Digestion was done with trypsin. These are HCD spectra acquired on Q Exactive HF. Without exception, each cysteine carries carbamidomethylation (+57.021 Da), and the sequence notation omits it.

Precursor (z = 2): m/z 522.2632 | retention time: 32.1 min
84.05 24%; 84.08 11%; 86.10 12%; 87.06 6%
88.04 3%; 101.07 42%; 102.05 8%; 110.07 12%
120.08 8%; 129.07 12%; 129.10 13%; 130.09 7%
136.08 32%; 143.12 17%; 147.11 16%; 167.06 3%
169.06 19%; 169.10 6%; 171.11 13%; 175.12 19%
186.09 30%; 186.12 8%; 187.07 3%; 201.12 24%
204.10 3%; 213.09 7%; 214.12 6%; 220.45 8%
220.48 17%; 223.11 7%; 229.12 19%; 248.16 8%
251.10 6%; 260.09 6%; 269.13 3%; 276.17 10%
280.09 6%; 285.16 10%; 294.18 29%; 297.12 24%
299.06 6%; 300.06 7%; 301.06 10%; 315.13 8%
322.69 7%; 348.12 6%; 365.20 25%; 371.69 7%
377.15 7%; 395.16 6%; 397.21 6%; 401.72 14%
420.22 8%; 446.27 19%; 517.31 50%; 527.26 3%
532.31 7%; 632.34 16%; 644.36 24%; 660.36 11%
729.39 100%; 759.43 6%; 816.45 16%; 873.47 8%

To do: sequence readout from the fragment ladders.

From precursor m/z 522.2632 and charge 2+, the neutral mass comes to 1042.512 Da.

Starting from water plus a proton (19.018), the y series reads from the C-terminus:
y1 175.12: +156.10 = R
y2 276.17: +101.05 = T
y4 446.27: +170.10 = a gap, perhaps A + V, or G + L/I
y5 517.31: +71.04 = A
y6 632.34: +115.03 = D
y7 729.39: +97.05 = P
Delta (MH+ - last y): 314.13 = a gap, perhaps Q + W

In the b series, reading runs from the N-terminus and begins at a proton (1.007):
b(n) 187.07: +186.06 = a gap, perhaps W, or A + D, or E + G
b(n) 315.13: +128.06 = Q

Partial sequence: [186.06]QPDA[170.10]TR.

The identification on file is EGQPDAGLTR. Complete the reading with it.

186.06 = EG (calculated 186.064)
170.10 = GL (calculated 170.106)
The whole peptide comes to 1042.504 Da, against 1042.512 measured.

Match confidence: fairly confident
Matched peaks: 84.05 imm. E-18, 86.10 imm. L/I, 88.04 imm. D, 101.07 imm. Q, 102.05 a1, 169.06 b2-18, 175.12 y1, 187.07 b2, 276.17 y2, 297.12 b3-18, 315.13 b3, 365.20 y7(2+), 395.16 b4-17, 420.22 y8-18(2+), 446.27 y4, 517.31 y5, 632.34 y6, 729.39 y7